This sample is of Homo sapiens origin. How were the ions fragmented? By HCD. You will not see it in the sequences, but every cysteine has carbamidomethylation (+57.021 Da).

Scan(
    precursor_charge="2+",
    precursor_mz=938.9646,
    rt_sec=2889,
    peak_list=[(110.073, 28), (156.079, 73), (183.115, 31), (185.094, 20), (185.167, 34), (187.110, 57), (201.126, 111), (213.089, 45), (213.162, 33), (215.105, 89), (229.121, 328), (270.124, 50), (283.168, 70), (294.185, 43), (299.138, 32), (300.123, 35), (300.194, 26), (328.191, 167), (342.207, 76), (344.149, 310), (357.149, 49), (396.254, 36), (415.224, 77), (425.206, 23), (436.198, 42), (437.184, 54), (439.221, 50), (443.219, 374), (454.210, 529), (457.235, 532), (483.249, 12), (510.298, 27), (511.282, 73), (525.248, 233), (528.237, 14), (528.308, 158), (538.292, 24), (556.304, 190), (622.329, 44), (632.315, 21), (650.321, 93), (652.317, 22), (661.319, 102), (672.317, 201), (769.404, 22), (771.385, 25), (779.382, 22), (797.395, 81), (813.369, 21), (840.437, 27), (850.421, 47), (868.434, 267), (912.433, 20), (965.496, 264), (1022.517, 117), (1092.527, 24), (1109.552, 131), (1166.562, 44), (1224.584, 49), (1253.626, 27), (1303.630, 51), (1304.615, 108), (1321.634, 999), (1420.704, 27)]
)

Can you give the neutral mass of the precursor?
Applying (m/z − 1.00728) × 2 yields 1875.915 Da.

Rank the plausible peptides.
1. LDLDVPDSGPPVFAPSNH 99%

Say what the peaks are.
156.079 (y1), 270.124 (y2), 454.210 (y4), 525.248 (y5), 672.317 (y6), 771.385 (y7), 868.434 (y8), 965.496 (y9), 483.249 (y9++), 1022.517 (y10), 1109.552 (y11), 1224.584 (y12), 1321.634 (y13), 661.319 (y13++), 1420.704 (y14), 229.121 (b2), 342.207 (b3), 457.235 (b4), 556.304 (b5), 912.433 (b9), 436.198 (y4-H2O), 437.184 (y4-NH3), 1092.527 (y11-NH3), 1303.630 (y13-H2O), 1304.615 (y13-NH3), 652.317 (y13-H2O++), 439.221 (b4-H2O), 538.292 (b5-H2O), 201.126 (a2), 528.308 (a5), 185.094 (PS internal), 187.110 (DV-CO internal), 213.089 (PD internal), 215.105 (DV internal), 294.185 (PPV internal), 299.138 (PSN internal), 300.123 (PDS internal), 328.191 (LDV internal), 344.149 (DLD internal), 443.219 (DLDV internal), 110.073 (immonium H)